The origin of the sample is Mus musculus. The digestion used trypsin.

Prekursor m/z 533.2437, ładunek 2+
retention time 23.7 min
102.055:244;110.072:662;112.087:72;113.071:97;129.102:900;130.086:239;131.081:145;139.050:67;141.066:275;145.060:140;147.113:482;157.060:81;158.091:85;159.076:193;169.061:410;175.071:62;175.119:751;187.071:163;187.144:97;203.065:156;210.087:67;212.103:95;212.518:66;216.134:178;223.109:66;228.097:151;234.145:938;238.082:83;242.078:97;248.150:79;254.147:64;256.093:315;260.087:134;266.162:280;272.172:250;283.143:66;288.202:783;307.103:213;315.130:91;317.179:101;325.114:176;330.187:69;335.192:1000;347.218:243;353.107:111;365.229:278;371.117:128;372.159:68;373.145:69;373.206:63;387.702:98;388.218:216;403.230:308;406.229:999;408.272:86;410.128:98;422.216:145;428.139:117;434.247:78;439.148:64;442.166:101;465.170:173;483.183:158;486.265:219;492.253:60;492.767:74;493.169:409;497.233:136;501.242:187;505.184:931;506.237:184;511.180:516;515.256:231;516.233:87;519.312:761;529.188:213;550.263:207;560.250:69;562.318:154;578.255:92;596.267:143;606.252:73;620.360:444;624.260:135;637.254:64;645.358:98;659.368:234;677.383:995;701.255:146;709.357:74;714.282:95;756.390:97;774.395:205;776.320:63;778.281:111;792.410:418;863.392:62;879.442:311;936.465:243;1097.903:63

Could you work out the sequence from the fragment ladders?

Taking the precursor at m/z 533.2437 with its charge of 2+, we get a neutral mass of 1064.473 Da.

y ladder from the C-terminus, baseline water + proton = 19.018:
y1 175.119: +156.101 = R
y2 288.202: +113.083 = L/I
y3 403.230: +115.028 = D
y4 550.263: +147.033 = M(+15.99)
y5 701.255: +150.992 = C(+47.98)
Mass difference, last y ion to MH+: 364.23 = a gap, left open

The b-ion series, read from the N-terminus, with a start of 1.007 (one proton):
b2 266.162: +265.155 = a gap (could be H + K, in either order)
b3 365.229: +99.067 = V
b ion 778.281: +413.052 = a gap, left open
The gap from the last b ion to the whole peptide (MH+, less water) is 269.19, which corresponds to a gap (could be L/I + R, in either order)

These singly charged ions give only part of the sequence: (265.155 Da)VC(triox)M(ox)DLR. Leu and Ile weigh the same, so both are written L.

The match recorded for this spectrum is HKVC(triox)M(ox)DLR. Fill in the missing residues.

The gap of 265.155 is HK, calculated 265.154.
Total: 1064.474 Da calculated, 1064.473 Da from the precursor.

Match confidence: 90%
Explained peaks:
175.12 y1 +R
288.20 y2 +L
403.23 y3 +D
550.26 y4 +M(ox)
701.26 y5 +C(triox)
266.16 b2 +HK
365.23 b3 +V
778.28 b6 +C(triox)M(ox)D
158.09 y1-NH3
486.27 y4-CH4SO
248.15 b2-H2O
347.22 b3-H2O
714.28 b6-CH4SO
501.24 precursor-CH4SO(2+)
110.07 imm(H)
112.09 imm(R-NH3)